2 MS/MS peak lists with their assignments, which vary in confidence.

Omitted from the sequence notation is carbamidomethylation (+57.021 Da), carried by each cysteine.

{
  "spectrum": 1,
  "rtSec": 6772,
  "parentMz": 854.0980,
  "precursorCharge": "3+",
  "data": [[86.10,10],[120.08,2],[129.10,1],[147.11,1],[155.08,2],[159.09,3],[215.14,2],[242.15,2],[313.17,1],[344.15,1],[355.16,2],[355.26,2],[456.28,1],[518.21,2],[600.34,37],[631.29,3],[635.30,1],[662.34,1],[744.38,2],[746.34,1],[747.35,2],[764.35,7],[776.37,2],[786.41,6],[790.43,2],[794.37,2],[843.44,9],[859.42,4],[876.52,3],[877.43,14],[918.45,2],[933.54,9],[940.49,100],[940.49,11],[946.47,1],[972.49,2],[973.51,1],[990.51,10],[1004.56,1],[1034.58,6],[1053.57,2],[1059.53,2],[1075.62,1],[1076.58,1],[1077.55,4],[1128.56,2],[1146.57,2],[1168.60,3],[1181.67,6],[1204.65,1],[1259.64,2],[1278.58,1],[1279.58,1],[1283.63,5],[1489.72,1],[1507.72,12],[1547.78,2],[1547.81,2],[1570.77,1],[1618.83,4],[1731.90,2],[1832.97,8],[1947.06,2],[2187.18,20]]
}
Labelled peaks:
immonium L/I	86.10
y1-H2O	129.10
y1	147.11
immonium W	159.09
b2	215.14
int. LDD	344.15
y5	600.34
b6	635.30
b7-H2O	746.34
b7	764.35
y6	786.41
y7	843.44
b8-H2O	859.42
b8	877.43
y8	940.49
b9-H2O	972.49
b9	990.51
y9	1053.57
b10-H2O	1059.53
b10	1077.55
b11-H2O	1146.57
y10	1168.60
b12-H2O	1259.64
y11	1283.63
b14-H2O	1489.72
b14	1507.72
y14	1570.77
Peptide call: ITAYADELLSSLDDLPGWPEQVK
Match confidence: 99%
Other possibilities: n/a
Modified residues: none | Formula: C116H178N26O39 | Share of listed intensity explained: 68% | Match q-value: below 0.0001 | Residues whose order the peaks leave open: I1-T2, A3-D6, S11-L12, P19-V22

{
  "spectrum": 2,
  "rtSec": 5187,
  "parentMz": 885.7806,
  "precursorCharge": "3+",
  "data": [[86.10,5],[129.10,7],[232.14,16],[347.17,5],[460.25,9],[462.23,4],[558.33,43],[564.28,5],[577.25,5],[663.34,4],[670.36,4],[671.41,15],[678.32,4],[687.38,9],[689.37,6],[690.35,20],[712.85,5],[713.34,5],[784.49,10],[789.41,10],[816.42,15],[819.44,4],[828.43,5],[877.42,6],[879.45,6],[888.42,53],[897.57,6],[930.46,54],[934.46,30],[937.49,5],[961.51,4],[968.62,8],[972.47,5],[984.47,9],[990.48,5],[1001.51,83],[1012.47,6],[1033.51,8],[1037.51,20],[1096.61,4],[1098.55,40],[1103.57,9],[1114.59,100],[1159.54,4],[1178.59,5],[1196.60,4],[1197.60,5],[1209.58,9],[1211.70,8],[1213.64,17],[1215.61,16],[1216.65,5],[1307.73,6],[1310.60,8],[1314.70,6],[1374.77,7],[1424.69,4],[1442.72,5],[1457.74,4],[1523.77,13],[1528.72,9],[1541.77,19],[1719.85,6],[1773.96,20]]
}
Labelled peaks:
immonium L/I	86.10
y2	232.14
y3	347.17
y4	460.25
y6-NH3	670.36
y6	687.38
b13-H2O++	712.85
b13-NH3++	713.34
y7	816.42
b8	888.42
y8	930.46
y9-NH3	984.47
y9	1001.51
b10	1098.55
y10	1114.59
y11	1213.64
y12	1314.70
b13-H2O	1424.69
b13	1442.72
b14-H2O	1523.77
b14	1541.77
Peptide call: KSGTVNWDPIDQTVLANEQVIDGR
Match confidence: 50%
Other possibilities: KSGTVNWDPLDQTVLANEQVIDGR (confidence 50%)

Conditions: Species of origin: Pseudomonas fluorescens. Recorded for this sample: material: cells; medium: BHI broth; time: 24 h growth; extract: whole-cell lysate, tryptic digest. The protein sample was treated with trypsin for digestion. Note that the instrument was TripleTOF 6600.